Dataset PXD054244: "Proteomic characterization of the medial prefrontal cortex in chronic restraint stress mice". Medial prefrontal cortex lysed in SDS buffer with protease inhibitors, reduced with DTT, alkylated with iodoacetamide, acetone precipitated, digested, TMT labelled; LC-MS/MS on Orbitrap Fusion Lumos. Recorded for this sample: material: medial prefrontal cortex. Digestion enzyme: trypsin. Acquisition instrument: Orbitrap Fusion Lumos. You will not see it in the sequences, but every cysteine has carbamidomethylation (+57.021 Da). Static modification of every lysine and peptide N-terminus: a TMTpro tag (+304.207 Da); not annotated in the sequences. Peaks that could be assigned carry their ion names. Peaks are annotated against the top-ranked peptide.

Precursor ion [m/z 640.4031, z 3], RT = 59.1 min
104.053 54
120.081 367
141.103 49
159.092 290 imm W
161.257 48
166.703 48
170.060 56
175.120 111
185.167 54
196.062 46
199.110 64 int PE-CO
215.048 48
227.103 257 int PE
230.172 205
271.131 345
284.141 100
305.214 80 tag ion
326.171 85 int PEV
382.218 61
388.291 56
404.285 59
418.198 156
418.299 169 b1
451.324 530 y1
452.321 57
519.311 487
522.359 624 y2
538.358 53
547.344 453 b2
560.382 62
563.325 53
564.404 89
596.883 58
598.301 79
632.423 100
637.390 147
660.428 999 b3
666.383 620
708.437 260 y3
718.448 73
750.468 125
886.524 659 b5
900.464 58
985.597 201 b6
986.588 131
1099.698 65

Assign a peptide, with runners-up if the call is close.
IEIPEVLLWAK
ID confidence: 0.99
Could also be: nothing close

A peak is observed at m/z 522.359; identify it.
m/z 522.359 is assigned as y2, that is, the last 2 residues (AK), charge 1+.